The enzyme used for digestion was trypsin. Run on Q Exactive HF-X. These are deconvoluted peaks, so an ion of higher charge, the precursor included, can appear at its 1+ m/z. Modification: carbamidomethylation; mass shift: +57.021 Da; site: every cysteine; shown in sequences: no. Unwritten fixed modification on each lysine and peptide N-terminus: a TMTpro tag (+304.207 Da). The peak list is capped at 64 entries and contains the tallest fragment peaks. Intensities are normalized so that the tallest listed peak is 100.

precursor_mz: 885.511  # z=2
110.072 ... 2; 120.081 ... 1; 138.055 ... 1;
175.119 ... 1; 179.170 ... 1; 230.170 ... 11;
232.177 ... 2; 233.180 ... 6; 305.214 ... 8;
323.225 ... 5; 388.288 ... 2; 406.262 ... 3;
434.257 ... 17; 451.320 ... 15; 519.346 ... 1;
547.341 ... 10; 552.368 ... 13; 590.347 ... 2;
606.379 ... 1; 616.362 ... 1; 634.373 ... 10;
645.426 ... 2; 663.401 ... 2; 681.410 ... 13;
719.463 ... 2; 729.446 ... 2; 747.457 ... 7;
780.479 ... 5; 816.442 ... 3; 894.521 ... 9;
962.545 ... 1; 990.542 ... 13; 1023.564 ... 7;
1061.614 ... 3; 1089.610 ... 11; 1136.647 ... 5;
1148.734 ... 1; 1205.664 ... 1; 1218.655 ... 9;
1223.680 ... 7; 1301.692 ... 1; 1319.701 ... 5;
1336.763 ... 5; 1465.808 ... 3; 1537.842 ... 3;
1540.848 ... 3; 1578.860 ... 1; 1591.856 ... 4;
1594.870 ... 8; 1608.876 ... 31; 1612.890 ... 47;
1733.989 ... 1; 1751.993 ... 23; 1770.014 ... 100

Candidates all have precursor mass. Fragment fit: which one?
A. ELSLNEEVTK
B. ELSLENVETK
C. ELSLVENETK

(B)

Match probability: 0.99
Identified fragments:
305.214	intact tag
406.262	a1
434.257	b1
451.320	y1
519.346	a2
547.341	b2
552.368	y2
606.379	a3
616.362	b3-H2O
634.373	b3
663.401	y3-H2O
681.410	y3
719.463	a4
729.446	b4-H2O
747.457	b4
780.479	y4
894.521	y5
962.545	a6
990.542	b6
1023.564	y6
1061.614	a7
1089.610	b7
1136.647	y7
1205.664	y8-H2O
1218.655	b8
1223.680	y8
1301.692	b9-H2O
1319.701	b9
1336.763	y9
1770.014	precursor